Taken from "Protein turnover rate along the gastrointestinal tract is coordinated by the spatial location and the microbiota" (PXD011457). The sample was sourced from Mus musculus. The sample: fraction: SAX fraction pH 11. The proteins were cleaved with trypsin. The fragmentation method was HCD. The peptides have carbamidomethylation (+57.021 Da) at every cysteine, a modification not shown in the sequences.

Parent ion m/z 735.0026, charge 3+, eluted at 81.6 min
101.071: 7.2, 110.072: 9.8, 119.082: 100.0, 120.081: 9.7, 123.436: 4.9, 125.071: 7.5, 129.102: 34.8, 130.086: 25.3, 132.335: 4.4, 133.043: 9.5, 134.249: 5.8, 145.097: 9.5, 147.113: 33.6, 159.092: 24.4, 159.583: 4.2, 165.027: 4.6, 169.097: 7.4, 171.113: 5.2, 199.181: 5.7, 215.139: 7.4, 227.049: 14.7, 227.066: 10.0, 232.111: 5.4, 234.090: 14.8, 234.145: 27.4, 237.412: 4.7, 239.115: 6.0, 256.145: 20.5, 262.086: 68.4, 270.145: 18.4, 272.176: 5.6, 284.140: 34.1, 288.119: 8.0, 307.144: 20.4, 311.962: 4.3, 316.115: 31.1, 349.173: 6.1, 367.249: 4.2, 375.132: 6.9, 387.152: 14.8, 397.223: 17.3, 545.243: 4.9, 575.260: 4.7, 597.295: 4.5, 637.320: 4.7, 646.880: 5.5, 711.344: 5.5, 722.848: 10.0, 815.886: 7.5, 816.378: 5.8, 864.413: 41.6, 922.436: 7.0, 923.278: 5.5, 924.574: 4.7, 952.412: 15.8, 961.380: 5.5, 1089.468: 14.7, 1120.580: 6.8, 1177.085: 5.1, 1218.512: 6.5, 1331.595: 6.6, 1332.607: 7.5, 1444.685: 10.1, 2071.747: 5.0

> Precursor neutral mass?
2201.986 Da, the result of (m/z minus 1.00728) times 3.

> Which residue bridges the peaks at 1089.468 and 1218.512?
The residue matching the gap of 129.044 is glutamate (E), residue mass 129.043.

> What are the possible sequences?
{"TCVDPWLLEHRTCPMCK": 0.99}

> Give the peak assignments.
Imm-H at 110.072 | y1-H2O at 129.102 | y1-NH3 at 130.086 | Imm-C(cam) at 133.043 | y1 at 147.113 | Imm-W at 159.092 | a2 at 234.090 | b2 at 262.086 | y2 at 307.144 | internal-CVD at 375.132 | internal-PWL at 397.223 | y8^2 at 545.243 | y11^2 at 722.848 | y12^2 at 815.886 | y13^2 at 864.413 | y7 at 952.412 | y8 at 1089.468 | y9 at 1218.512 | y10 at 1331.595 | y10 isotope at 1332.607 | y11 at 1444.685

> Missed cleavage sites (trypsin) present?
1, on the C-terminal side of R11.

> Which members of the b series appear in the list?
b2.

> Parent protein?
E3 ubiquitin-protein ligase RNF128 (Rnf128, Q9D304), residues 302 to 318.

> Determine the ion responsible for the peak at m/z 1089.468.
m/z: 1089.468 | Ion: y8 | Description: the last 8 residues (HRTCPMCK), charge 1+